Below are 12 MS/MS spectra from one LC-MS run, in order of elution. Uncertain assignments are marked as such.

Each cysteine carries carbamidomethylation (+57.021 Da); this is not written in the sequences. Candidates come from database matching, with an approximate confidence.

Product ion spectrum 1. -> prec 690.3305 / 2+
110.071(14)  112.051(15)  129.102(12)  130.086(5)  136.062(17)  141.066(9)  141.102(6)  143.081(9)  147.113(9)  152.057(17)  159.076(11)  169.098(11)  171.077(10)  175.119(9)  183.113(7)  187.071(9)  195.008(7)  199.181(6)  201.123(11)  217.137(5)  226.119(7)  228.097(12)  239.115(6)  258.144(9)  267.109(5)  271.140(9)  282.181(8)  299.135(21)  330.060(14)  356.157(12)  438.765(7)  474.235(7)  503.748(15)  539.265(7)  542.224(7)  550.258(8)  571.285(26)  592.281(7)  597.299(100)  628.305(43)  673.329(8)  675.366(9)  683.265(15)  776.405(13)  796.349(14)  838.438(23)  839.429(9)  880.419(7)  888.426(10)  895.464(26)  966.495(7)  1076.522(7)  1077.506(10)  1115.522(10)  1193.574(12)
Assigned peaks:
175.119 → y1
474.235 → y4
571.285 → y5
628.305 → y6
838.438 → y8
895.464 → y9
966.495 → y10
1193.574 → y13
597.299 → y13^2+
187.071 → b2
542.224 → b7
503.748 → y11-NH3^2+
888.426 → b11-H2O
159.076 → a2
143.081 → int. P[+15.9949]G-CO
171.077 → int. P[+15.9949]G
226.119 → int. AGP
228.097 → int. P[+15.9949]GG
299.135 → int. P[+15.9949]GGA
356.157 → int. P[+15.9949]GGAG
Proposed peptide: GEP[+15.9949]GGAGPIGPP[+15.9949]GER
Assignment confidence: 0.70
Not ruled out: something else (0.30)

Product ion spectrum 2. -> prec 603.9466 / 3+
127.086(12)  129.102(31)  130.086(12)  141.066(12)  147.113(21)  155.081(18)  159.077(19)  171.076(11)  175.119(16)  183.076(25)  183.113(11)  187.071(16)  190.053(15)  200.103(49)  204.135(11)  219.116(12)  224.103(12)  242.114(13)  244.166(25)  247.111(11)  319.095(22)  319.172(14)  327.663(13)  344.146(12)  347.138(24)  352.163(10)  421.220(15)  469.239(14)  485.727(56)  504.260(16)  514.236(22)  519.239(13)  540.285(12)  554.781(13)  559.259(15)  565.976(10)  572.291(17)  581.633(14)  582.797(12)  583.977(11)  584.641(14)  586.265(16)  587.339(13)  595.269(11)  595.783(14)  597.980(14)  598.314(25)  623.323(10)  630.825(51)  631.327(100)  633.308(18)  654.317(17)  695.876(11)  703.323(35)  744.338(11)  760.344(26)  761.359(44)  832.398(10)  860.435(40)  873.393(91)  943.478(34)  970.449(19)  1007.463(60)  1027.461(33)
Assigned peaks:
147.113 → y1
204.135 → y2
519.239 → y5
703.323 → y7
352.163 → y7^2+
760.344 → y8
873.393 → y9
970.449 → y10
485.727 → y10^2+
1027.461 → y11
514.236 → y11^2+
187.071 → b2
129.102 → y1-H2O
130.086 → y1-NH3
159.077 → a2
224.103 → int. PGS-H2O
242.114 → int. PGS
469.239 → int. PGSVGA
Proposed peptide: GEPGSVGAQGPP[+15.9949]GPSGEEGK
Assignment confidence: 0.40
Not ruled out: something else (0.60)

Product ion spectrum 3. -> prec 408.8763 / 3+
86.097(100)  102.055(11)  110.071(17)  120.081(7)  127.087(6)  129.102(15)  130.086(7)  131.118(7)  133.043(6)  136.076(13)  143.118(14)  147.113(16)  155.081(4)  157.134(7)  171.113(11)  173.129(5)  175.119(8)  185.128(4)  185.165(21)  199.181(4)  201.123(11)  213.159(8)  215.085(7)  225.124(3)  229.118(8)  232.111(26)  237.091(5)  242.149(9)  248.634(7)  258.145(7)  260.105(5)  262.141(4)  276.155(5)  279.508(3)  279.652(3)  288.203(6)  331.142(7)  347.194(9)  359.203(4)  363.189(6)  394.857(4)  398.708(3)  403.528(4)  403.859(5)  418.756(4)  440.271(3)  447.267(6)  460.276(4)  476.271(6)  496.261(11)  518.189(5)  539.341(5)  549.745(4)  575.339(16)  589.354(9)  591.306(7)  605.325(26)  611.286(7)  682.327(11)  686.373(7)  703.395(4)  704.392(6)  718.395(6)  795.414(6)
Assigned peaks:
496.261 → y4
248.634 → y4^2+
611.286 → y5
682.327 → y6
795.414 → y7
260.105 → b2
331.142 → b3
133.043 → a1
232.111 → a2
86.097 → Imm-L/I
110.071 → Imm-H
Proposed peptide: CVAVIADSRPH
Assignment confidence: 0.75
Not ruled out: something else (0.25)

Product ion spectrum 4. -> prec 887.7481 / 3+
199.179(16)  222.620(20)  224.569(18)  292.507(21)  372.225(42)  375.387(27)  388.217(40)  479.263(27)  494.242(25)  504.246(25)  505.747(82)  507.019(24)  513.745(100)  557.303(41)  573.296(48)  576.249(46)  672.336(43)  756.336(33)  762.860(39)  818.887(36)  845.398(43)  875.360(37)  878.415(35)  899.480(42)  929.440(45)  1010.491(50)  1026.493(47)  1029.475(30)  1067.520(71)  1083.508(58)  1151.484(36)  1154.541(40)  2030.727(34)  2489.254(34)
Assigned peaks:
388.217 → y4
573.296 → y6
929.440 → y10
1026.493 → y11
513.745 → y11^2+
1083.508 → y12
1154.541 → y13
756.336 → b8
Proposed peptide: GAP[+15.9949]GDRGEAGPPGPAGFAGPP[+15.9949]GADGQP[+15.9949]GAK
Assignment confidence: 0.20
Not ruled out: GAP[+15.9949]GDRGEAGPP[+15.9949]GPAGFAGPP[+15.9949]GADGQPGAK (0.10); something else (0.70)
Same sequence; the site is what is uncertain.

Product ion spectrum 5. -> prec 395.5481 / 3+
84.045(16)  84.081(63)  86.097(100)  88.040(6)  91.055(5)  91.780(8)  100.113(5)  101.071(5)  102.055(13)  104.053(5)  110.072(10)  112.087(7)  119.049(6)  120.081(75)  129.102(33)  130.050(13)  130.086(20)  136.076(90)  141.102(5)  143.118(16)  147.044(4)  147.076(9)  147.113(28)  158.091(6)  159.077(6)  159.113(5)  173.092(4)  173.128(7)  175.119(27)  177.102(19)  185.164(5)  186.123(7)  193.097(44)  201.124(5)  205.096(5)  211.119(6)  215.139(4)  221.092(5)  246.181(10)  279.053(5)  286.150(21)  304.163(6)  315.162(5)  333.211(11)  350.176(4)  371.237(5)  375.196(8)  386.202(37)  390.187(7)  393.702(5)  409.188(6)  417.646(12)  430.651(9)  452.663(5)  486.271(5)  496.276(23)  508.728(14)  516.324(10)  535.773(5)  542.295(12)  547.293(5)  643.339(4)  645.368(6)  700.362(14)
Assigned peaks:
147.113 → y1
246.181 → y2
333.211 → y3
496.276 → y4
643.339 → y5
700.362 → y6
186.123 → b2
315.162 → b3
386.202 → b4
542.295 → b6
129.102 → y1-H2O
130.086 → y1-NH3
304.163 → int. VGF
84.045 → Imm-E-H2O
84.081 → Imm-K-NH3
102.055 → Imm-E
120.081 → Imm-F
136.076 → Imm-Y
Proposed peptide: KGEAVGFYSVK
Assignment confidence: 0.99
Not ruled out: none found
Error: -1.1 ppm
Cleavages seen: 9 of 10
Protein: Soluble lamin-associated protein of 75 kDa (Fam169a, Q5XG69)
Location: 151-161

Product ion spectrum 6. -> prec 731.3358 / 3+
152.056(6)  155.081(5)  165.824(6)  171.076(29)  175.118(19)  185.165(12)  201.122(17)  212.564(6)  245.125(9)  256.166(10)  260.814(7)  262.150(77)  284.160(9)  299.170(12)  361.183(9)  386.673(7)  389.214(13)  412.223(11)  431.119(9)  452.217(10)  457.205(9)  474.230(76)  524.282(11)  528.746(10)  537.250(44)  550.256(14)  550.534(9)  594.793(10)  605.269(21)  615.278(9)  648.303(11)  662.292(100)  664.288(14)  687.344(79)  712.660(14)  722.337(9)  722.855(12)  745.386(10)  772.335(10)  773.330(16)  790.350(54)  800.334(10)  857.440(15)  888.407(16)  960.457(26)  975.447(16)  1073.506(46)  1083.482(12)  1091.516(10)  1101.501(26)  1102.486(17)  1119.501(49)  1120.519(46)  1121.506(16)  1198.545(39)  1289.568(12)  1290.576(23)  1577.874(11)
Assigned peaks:
175.118 → y1
361.183 → y3
474.230 → y4
605.269 → y5
662.292 → y6
790.350 → y7
452.217 → y8^2+
960.457 → y9
1073.506 → y10
537.250 → y10^2+
155.081 → b2
550.256 → b7
888.407 → b11
975.447 → b12
1119.501 → b14
1289.568 → b16
457.205 → y4-NH3
772.335 → y7-H2O
773.330 → y7-NH3
386.673 → y7-H2O^2+
528.746 → y10-NH3^2+
1101.501 → b14-H2O
171.076 → int. P[+15.9949]G
284.160 → int. P[+15.9949]GL
299.170 → int. GLQ
Proposed peptide: GPAGPP[+15.9949]GPP[+15.9949]GASGSP[+15.9949]GLQGMP[+15.9949]GER
Assignment confidence: 0.30
Not ruled out: something else (0.70)

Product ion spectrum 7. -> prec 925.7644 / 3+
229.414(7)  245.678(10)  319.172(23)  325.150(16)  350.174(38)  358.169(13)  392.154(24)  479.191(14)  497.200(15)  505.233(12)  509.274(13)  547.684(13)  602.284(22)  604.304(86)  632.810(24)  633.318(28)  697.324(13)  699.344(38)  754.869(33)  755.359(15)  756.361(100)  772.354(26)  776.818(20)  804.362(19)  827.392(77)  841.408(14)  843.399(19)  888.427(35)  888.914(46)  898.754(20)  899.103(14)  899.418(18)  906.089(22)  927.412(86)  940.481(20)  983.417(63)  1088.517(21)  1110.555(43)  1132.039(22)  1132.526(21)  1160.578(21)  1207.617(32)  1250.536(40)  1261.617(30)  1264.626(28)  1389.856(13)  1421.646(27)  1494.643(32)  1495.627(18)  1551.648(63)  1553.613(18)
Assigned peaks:
319.172 → y3
505.233 → y5
602.284 → y6
699.344 → y7
350.174 → y7^2+
756.361 → y8
827.392 → y9
940.481 → y10
1110.555 → y12
1207.617 → y13
604.304 → y13^2+
1264.626 → y14
632.810 → y14^2+
754.869 → y16^2+
888.427 → y19^2+
697.324 → y15-H2O^2+
497.200 → b6-NH3
983.417 → b11-NH3
1250.536 → b14-NH3
1494.643 → b16-NH3
1551.648 → b17-NH3
325.150 → int. GPP[+15.9949]G
509.274 → int. PP[+15.9949]GLAG
633.318 → y14^2+ isotope
Proposed peptide: QGPSGSSGERGPP[+15.9949]GPM[+15.9949]GPP[+15.9949]GLAGPPGESGR
Assignment confidence: 0.20
Not ruled out: QGPSGSSGERGPP[+15.9949]GP[+15.9949]MGPP[+15.9949]GLAGPPGESGR (0.15); something else (0.65)
Same sequence; the site is what is uncertain.

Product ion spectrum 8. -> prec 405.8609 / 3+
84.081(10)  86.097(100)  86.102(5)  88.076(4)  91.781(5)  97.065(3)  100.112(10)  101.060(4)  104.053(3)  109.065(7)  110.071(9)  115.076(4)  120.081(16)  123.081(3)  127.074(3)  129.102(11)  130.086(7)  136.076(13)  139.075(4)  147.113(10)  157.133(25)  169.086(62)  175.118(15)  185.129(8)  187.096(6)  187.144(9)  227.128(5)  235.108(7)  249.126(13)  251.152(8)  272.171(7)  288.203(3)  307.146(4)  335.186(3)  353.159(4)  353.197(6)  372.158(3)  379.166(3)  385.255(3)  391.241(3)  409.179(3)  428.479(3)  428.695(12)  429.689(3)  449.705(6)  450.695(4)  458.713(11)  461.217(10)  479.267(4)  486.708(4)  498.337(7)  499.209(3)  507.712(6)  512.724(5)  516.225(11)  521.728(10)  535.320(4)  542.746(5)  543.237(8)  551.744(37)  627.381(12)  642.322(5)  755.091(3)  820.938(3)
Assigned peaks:
175.118 → y1
288.203 → y2
409.179 → y6^2+
458.713 → y7^2+
516.225 → y8^2+
551.744 → y9^2+
185.129 → b2
449.705 → y7-H2O^2+
507.712 → y8-NH3^2+
157.133 → a2
86.097 → Imm-L/I
136.076 → Imm-Y
Proposed peptide: LADVYQAELR and a calcium ion in place of two protons (+37.947 Da), position not fixed by the fragments
Assignment confidence: 0.90
Not ruled out: none found
Protein: Glial fibrillary acidic protein (Gfap, P03995)
Location: 109-118

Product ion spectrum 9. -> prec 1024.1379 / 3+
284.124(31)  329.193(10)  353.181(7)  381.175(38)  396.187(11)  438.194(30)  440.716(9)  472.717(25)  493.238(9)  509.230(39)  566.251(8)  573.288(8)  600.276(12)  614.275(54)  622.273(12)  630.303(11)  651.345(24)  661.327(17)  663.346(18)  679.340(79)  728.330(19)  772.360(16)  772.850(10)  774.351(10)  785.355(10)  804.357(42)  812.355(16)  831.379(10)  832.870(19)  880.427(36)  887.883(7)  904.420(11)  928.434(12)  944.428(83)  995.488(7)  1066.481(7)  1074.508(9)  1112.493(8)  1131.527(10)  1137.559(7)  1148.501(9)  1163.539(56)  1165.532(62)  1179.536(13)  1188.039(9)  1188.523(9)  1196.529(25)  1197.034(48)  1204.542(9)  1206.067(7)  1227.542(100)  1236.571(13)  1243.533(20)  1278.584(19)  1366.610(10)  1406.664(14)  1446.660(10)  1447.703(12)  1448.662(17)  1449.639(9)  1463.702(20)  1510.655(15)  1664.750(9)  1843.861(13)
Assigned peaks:
329.193 → y3
573.288 → y5
630.303 → y6
774.351 → y8
831.379 → y9
944.428 → y10
472.717 → y10^2+
1227.542 → y13
614.275 → y13^2+
1510.655 → y16
804.357 → y17^2+
1664.750 → y18
832.870 → y18^2+
1196.529 → y25^2+
679.340 → b8
1074.508 → b12
1131.527 → b13
1406.664 → b15
1463.702 → b16
1843.861 → b20
880.427 → y10-CH4SO
440.716 → y10-CH4SO^2+
1112.493 → y12-H2O
1163.539 → y13-CH4SO
772.360 → y17-CH4SO^2+
887.883 → y19-H2O^2+
1188.039 → y25-NH3^2+
661.327 → b8-H2O
1446.660 → b16-NH3
651.345 → a8
284.124 → int. PGE
381.175 → int. P[+15.9949]GPP[+15.9949]
396.187 → int. P[+15.9949]GPQ
600.276 → int. P[+15.9949]GPQGF
1197.034 → y25^2+ isotope
Proposed peptide: GLP[+15.9949]GPP[+15.9949]GAP[+15.9949]GPQGFQGPPGEPGEP[+15.9949]GGSGPM[+15.9949]GPR
Assignment confidence: 0.35
Not ruled out: something else (0.65)

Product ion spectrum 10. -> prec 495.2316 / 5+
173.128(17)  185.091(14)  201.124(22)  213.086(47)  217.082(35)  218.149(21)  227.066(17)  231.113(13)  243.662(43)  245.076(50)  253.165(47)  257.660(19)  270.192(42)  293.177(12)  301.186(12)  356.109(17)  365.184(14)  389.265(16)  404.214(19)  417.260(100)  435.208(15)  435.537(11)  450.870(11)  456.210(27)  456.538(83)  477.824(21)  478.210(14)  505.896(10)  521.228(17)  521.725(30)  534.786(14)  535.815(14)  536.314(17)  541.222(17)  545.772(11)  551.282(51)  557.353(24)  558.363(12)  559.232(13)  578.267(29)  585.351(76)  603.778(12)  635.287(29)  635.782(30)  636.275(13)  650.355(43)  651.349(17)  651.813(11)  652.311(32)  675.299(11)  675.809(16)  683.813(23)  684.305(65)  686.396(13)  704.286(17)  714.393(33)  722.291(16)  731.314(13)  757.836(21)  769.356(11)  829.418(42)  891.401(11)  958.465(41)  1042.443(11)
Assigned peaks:
218.149 → y2
365.184 → y3
731.314 → y6
478.210 → y8^2+
1042.443 → y9
521.725 → y9^2+
578.267 → y10^2+
635.782 → y11^2+
684.305 → y12^2+
456.538 → y12^3+
757.836 → y13^2+
270.192 → b2
417.260 → b3
257.660 → b4^2+
585.351 → b5
293.177 → b5^2+
714.393 → b6
829.418 → b7
958.465 → b8
201.124 → y2-NH3
301.186 → y3-CH4SO
891.401 → y8-CH4SO
603.778 → y11-CH4SO^2+
675.299 → y12-H2O^2+
253.165 → b2-NH3
389.265 → a3
557.353 → a5
686.396 → a6
185.091 → int. PD-CO
213.086 → int. PD
217.082 → int. ED-CO
227.066 → int. ED-H2O
245.076 → int. ED
Proposed peptide: LRFPAEDEFPDLSSHN[+0.9840]NHM[+15.9949]AK
Assignment confidence: 0.50
Not ruled out: LRFPAEDEFPDLSSHNN[+0.9840]HM[+15.9949]AK (0.45)
Same sequence; the site is what is uncertain.
Protein: Creatine kinase B-type (Ckb, Q04447)
Location: 12-32

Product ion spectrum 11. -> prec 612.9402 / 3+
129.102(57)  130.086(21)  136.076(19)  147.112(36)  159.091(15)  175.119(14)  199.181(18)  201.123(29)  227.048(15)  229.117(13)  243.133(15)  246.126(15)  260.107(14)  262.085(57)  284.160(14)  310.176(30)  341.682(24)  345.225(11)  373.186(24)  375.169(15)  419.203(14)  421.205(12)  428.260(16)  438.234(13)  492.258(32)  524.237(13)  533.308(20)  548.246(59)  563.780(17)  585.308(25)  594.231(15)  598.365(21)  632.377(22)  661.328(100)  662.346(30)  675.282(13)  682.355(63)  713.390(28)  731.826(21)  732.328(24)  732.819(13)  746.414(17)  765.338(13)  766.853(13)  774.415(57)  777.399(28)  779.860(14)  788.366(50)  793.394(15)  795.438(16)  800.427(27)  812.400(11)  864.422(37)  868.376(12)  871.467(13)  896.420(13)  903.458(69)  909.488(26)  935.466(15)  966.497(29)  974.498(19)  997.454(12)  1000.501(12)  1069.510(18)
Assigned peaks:
147.112 → y1
310.176 → y2
438.234 → y3
585.308 → y4
682.355 → y5
341.682 → y5^2+
675.282 → y11^2+
731.826 → y12^2+
788.366 → y13^2+
868.376 → y14^2+
262.085 → b2
375.169 → b3
129.102 → y1-H2O
130.086 → y1-NH3
421.205 → y3-NH3
793.394 → y6-H2O
779.860 → y13-NH3^2+
373.186 → int. PFQ
136.076 → Imm-Y
732.328 → y12^2+ isotope
Proposed peptide: TCLLNETGDEPFQYK, carrying a sodium ion in place of a proton (+21.982 Da) at an undetermined site
Assignment confidence: 0.90
Not ruled out: none found

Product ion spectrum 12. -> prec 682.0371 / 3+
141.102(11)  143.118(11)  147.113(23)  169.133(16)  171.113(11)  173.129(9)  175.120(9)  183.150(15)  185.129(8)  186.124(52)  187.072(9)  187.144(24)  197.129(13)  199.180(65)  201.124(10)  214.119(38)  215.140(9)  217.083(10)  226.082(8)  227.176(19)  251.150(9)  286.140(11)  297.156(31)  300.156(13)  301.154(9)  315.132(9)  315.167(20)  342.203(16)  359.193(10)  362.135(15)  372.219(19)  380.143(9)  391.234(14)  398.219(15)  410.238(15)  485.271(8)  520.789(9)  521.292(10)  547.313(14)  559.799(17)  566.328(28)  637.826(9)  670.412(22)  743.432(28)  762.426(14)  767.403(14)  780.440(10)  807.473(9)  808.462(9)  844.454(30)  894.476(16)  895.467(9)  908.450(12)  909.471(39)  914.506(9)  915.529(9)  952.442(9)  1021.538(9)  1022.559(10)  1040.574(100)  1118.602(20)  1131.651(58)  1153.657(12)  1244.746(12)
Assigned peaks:
147.113 → y1
844.454 → y7
1040.574 → y9
520.789 → y9^2+
1153.657 → y10
909.471 → y16^2+
227.176 → b2
342.203 → b3
315.167 → y5-NH3^2+
1022.559 → y9-H2O
199.180 → a2
286.140 → int. DAV
300.156 → int. LDA
362.135 → int. DTY-H2O
380.143 → int. DTY
521.292 → y9^2+ isotope
Proposed peptide: LLDAVDTYIPVPTRDLDK
Assignment confidence: 0.90
Not ruled out: none found
Error: +0.3 ppm
Cleavages seen: 6 of 17
Protein: Elongation factor Tu, mitochondrial (Tufm, Q8BFR5)
Location: 239-256

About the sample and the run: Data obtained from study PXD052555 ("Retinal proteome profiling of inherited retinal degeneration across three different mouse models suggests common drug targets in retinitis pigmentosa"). This sample is of Mus musculus origin. The sample: material: retina; genotype: Pde6b rd10 homozygous; health: retinitis pigmentosa model; time: postnatal day 38; setting: dark rearing to postnatal day 28, then cyclic light rearing for 9 days; sex: female. Proteins were subjected to digestion with trypsin. Measured on Q Exactive (HCD).